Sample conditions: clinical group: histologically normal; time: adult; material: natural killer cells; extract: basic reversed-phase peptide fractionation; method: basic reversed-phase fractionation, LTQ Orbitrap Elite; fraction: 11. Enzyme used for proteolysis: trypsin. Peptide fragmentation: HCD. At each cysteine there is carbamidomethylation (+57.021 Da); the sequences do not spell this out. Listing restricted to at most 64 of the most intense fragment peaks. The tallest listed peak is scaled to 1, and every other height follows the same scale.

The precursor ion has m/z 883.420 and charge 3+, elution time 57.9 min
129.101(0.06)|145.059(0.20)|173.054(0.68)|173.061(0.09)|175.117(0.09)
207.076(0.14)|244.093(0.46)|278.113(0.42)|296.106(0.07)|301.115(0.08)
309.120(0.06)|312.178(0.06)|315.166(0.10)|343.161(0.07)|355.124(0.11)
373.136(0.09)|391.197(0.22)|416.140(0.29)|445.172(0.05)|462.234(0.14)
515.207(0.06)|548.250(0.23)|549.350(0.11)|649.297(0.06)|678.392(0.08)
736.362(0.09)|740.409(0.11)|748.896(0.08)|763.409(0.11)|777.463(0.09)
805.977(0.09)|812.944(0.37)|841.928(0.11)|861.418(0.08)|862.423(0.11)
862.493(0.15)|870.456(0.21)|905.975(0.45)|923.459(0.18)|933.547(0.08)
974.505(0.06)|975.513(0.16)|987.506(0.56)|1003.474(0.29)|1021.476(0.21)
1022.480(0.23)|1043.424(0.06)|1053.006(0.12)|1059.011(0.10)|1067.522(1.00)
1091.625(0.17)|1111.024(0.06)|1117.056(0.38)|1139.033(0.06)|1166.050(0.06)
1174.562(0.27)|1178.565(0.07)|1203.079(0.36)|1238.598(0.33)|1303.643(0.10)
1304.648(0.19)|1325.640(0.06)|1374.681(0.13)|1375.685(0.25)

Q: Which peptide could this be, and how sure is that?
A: (carb)-EAGDVCYADVYRDGTGVVEFVRK
Assignment confidence: firm, 99%

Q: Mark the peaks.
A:
- 549.350: y4+
- 678.392: y5+ +E
- 777.463: y6+ +V
- 933.547: y8+ +GV
- 1091.625: y10+ +GT
- 763.409: y13++ +YRD
- 812.944: y14++ +V
- 870.456: y15++ +D
- 905.975: y16++ +A
- 987.506: y17++ +Y
- 1067.522: y18++ +C
- 1117.056: y19++ +V
- 1174.562: y20++ +D
- 1203.079: y21++ +G
- 1238.598: y22++ +A
- 173.054: b1+ +(carb)-E
- 244.093: b2+ +A
- 301.115: b3+ +G
- 416.140: b4+ +D
- 515.207: b5+ +V
- 129.101: y1-H2O+
- 1059.011: y18-NH3++
- 1166.050: y20-NH3++
- 145.059: a1+
- 315.166: int GTGV
- 343.161: int AGDV

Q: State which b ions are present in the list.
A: b1, b2, b3, b4 and b5.

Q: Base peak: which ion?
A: The peak at m/z 1067.522 belongs to y18++, i.e. the last 18 residues (CYADVYRDGTGVVEFVRK), charge 2+.

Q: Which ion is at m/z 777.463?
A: The ion observed at m/z 777.463 is y6+. It represents the last 6 residues (VEFVRK), charge 1+.

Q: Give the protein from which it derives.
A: Serine/arginine-rich splicing factor 1 (SRSF1, Q07955), residues 143 to 165.